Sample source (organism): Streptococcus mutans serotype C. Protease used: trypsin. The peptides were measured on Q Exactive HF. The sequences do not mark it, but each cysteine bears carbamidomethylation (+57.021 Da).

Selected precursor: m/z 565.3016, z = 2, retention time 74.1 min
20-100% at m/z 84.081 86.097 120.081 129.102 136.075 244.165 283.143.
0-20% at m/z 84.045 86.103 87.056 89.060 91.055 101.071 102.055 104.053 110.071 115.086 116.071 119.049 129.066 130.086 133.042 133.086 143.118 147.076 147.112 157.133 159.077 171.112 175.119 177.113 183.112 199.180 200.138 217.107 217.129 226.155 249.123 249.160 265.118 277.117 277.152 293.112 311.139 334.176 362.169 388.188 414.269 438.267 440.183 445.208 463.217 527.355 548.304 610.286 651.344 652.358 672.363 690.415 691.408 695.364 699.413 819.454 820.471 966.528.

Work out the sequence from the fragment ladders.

The precursor ion at m/z 565.3016 carries charge 2+, so its neutral mass is 1128.589 Da.

y series, reading in from the C-terminus, initial value water plus a proton (19.018):
y1 147.112: +128.094 = K
y2 244.165: +97.053 = P
y4 414.269: +170.104 = a gap that may be A + V, or G + L/I (this step gives no order)
y5 527.355: +113.086 = L/I
y6 690.415: +163.060 = Y
y7 819.454: +129.039 = E
y8 966.528: +147.074 = F
Delta mass, final y ion to intact peptide (MH+): 163.07 = Y

Start at 1.007 (a proton) and follow the b series from the N-terminus:
b2 311.139: +310.132 = a gap that may be F + Y (this step gives no order)
b3 440.183: +129.044 = E

Reading, N- to C-terminus: YFEYL(170.104 Da)PK (unresolved stretches are given as masses). Each L may be isoleucine.

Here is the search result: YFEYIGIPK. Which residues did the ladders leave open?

GI weighs 170.106, for the gap of 170.104.
Peptide mass: 1128.586 Da (calculated).

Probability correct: 0.99
Assigned peaks:
84.045	immonium E-18
84.081	immonium K-17
86.097	immonium L/I
102.055	immonium E
120.081	immonium F
129.102	y1-18
130.086	y1-17
136.075	immonium Y
143.118	int. IG-28
147.112	y1
171.112	int. IG
226.155	y2-18
244.165	y2
249.123	int. FE-28
249.160	int. YI-28
265.118	int. EY-28
277.117	int. FE
277.152	int. YI
283.143	a2
293.112	int. EY
311.139	b2
334.176	int. YIG
414.269	y4
440.183	b3
463.217	int. EYIG
527.355	y5
690.415	y6
819.454	y7
966.528	y8